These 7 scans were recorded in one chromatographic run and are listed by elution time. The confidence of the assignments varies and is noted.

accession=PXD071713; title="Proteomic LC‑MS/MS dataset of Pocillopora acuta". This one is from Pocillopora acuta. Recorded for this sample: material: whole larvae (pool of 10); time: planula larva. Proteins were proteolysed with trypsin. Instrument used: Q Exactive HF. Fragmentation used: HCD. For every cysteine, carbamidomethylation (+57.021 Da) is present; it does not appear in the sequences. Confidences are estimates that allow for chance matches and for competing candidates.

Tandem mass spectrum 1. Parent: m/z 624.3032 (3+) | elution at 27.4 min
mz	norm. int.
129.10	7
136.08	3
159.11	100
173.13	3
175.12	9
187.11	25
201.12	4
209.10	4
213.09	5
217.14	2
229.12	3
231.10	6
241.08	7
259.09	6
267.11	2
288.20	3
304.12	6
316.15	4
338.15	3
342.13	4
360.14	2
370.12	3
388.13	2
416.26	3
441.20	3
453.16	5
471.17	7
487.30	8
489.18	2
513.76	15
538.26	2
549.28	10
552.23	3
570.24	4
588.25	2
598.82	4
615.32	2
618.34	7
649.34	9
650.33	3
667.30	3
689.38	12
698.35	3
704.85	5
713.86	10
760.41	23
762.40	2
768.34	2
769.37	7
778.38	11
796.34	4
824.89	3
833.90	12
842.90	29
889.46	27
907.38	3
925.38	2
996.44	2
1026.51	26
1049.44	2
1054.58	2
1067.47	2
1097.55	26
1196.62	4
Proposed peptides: not identified
Precursor neutral mass: 1869.888 Da

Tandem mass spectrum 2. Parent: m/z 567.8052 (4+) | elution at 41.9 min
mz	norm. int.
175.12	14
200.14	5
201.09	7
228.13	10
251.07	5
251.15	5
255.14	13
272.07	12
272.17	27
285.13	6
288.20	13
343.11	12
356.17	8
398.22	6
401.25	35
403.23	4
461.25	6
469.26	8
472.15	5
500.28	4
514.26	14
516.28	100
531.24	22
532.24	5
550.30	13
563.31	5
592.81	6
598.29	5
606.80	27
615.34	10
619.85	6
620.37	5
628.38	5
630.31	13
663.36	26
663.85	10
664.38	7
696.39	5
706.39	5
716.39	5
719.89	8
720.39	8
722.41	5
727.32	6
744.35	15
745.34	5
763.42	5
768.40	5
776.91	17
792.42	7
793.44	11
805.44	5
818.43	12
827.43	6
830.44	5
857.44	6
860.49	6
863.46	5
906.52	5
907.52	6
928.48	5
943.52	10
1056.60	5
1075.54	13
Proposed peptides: no reliable match
Precursor neutral mass: 2267.192 Da

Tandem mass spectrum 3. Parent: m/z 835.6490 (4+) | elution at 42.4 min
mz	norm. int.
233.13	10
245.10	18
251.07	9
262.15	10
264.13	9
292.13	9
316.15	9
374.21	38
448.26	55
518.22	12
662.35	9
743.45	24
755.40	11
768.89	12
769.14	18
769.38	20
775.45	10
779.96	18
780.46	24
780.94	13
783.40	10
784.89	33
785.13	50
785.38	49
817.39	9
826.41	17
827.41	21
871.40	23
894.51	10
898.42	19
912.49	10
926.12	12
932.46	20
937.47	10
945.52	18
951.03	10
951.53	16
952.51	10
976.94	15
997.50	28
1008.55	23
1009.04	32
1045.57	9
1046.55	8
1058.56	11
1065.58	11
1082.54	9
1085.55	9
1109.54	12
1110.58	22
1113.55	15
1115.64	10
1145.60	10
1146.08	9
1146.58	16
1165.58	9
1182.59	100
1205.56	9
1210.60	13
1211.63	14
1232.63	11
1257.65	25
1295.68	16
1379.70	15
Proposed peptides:
1. SDPM[+15.9949]VQCTIEESGEHIVAGAGELHLEICLK as its M+1 isotope | 55%
2. anything else | 45%
Precursor neutral mass: 3338.567 Da (M+1 peak)
Peak labels:
* 662.35 = y5+
* 755.40 = y14++
* 775.45 = y6+
* 784.89 = y28++++
* 785.13 = y28++++ 13C
* 785.38 = y28++++ 13C2
* 912.49 = y7+
* 1008.55 = y8-NH3+
* 1146.08 = y21++
* 1146.58 = y21++ 13C
* 1211.63 = y10+

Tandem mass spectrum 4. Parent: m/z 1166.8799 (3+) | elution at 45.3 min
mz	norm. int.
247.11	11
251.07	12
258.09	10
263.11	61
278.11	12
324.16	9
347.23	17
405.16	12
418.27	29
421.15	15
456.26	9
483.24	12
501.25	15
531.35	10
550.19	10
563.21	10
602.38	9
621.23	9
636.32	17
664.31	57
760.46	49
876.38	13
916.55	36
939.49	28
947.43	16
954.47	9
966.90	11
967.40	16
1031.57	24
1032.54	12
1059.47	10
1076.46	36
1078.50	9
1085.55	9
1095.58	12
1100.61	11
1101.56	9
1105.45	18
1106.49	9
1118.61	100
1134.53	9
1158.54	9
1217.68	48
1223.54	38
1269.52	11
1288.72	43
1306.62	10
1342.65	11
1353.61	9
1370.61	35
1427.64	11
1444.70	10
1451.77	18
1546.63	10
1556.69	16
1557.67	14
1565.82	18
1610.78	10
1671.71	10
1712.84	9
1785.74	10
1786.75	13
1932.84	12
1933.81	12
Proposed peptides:
1. HVTYYPDAEFFGEDNFNYAVSDGVGTAIATVK as its M+1 isotope | 98%
Elemental formula: C160H225N37O52
Share of listed intensity explained: 67%
Backbone bonds with an ion: 23 of 31
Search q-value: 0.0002
Precursor neutral mass: 3497.618 Da (M+1 peak)
Peak labels:
* 278.11 = internal-NY
* 347.23 = y3+
* 418.27 = y4+
* 483.24 = b4-H2O+
* 501.25 = b4+
* 531.35 = y5+
* 602.38 = y6+
* 636.32 = a5+
* 664.31 = b5+
* 760.46 = y8+
* 876.38 = b7+
* 916.55 = y10+
* 947.43 = b8+
* 966.90 = b16++
* 967.40 = b16++ 13C
* 1031.57 = y11+
* 1076.46 = b9+
* 1100.61 = y12-H2O+
* 1101.56 = y12-NH3+
* 1105.45 = b18++
* 1118.61 = y12+
* 1217.68 = y13+
* 1223.54 = b10+
* 1288.72 = y14+
* 1370.61 = b11+
* 1427.64 = b12+
* 1451.77 = y15+
* 1556.69 = b13+
* 1565.82 = y16+
* 1671.71 = b14+
* 1785.74 = b15+
* 1786.75 = b15+ 13C
* 1932.84 = b16+

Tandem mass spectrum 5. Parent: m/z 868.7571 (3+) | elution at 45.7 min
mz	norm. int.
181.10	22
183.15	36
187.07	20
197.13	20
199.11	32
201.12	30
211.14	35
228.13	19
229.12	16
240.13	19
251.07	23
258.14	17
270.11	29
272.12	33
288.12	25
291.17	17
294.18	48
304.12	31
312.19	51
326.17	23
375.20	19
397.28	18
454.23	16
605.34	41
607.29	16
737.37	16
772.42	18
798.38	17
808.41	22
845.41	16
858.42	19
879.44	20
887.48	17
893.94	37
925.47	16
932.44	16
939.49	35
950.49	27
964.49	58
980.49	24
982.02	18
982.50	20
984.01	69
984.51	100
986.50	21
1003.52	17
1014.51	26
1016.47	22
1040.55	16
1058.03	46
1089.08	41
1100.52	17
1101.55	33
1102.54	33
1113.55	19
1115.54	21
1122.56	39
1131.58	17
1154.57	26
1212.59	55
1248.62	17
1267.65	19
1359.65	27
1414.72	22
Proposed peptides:
1. ADTAESQIADLEREADQLDAALEK as its M+2 isotope | 90%
Elemental formula: C107H176N30O45
Share of listed intensity explained: 24%
Backbone bonds with an ion: 9 of 23
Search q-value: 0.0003
Precursor neutral mass: 2603.249 Da (M+2 peak)
Peak labels:
* 187.07 = b2+
* 258.14 = y2-H2O+
* 270.11 = b3-H2O+
* 288.12 = b3+
* 858.42 = y15++
* 887.48 = y8+
* 893.94 = y16++
* 950.49 = y17++
* 984.51 = y9-H2O+
* 1014.51 = y18++
* 1058.03 = y19++
* 1113.55 = y20-H2O++
* 1122.56 = y20++

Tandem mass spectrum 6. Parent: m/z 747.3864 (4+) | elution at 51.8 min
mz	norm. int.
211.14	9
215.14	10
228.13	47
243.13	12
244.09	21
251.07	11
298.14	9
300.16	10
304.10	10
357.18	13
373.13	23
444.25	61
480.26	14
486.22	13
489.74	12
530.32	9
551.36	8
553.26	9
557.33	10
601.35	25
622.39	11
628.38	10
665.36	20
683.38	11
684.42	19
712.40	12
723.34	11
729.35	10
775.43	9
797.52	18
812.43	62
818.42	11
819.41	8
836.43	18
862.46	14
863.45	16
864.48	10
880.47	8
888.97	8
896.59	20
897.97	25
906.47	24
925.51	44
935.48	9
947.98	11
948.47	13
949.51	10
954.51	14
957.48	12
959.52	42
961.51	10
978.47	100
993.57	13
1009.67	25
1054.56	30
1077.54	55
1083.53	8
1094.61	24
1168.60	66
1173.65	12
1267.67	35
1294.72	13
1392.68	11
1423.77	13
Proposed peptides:
1. RPYLAFDDVLGDALQHTLPSFALPAEK as its M+2 isotope | 80%
2. RPYLAFDDVLGDALQ[+0.9840]HTLPSFALPAEK as its M+1 isotope | 10%
Precursor neutral mass: 2985.516 Da (M+2 peak)
Peak labels for the first candidate:
* 244.09 = internal-GDA
* 298.14 = internal-PAE
* 300.16 = internal-DAL
* 357.18 = internal-LGDA
* 444.25 = y4+
* 480.26 = y9++
* 489.74 = b8++
* 530.32 = b4+
* 557.33 = y5+
* 601.35 = b5+
* 628.38 = y6+
* 775.43 = y7+
* 862.46 = y8+
* 863.45 = b7+
* 888.97 = y17-H2O++
* 897.97 = y17++
* 947.98 = b17-H2O++
* 948.47 = b17-NH3++
* 954.51 = y18++
* 959.52 = y9+
* 978.47 = b8+
* 1077.54 = b9+
* 1173.65 = y11+

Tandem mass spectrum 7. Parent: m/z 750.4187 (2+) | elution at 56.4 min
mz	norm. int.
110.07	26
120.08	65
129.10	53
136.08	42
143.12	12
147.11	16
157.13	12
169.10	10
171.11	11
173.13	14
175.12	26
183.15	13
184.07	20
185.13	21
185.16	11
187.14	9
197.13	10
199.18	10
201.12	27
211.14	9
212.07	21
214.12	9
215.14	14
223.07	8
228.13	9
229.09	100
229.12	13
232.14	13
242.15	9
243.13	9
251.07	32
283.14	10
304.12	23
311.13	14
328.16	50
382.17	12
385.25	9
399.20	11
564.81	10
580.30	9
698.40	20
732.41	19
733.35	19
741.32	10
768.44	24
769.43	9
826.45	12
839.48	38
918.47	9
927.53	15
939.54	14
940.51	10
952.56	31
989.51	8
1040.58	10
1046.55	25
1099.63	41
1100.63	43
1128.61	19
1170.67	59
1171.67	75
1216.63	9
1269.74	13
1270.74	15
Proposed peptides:
1. NNVAFLAYFLLGR as its M+2 isotope | 99%
Elemental formula: C72H108N18O17
Share of listed intensity explained: 56%
Backbone bonds with an ion: 8 of 12
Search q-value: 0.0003
Precursor neutral mass: 1498.823 Da (M+2 peak)
Peak labels:
* 120.08 = Imm-F
* 136.08 = Imm-Y
* 143.12 = internal-VA-CO
* 157.13 = internal-LA-CO
* 171.11 = internal-VA
* 175.12 = y1+
* 185.13 = internal-LA
* 212.07 = b2-NH3+
* 214.12 = internal-NV
* 229.09 = b2+
* 232.14 = y2+
* 311.13 = b3-NH3+
* 328.16 = b3+
* 382.17 = b4-NH3+
* 399.20 = b4+
* 768.44 = y6+
* 839.48 = y7+
* 952.56 = y8+
* 1099.63 = y9+
* 1100.63 = y9+ 13C
* 1170.67 = y10+
* 1171.67 = y10+ 13C
* 1269.74 = y11+
* 1270.74 = y11+ 13C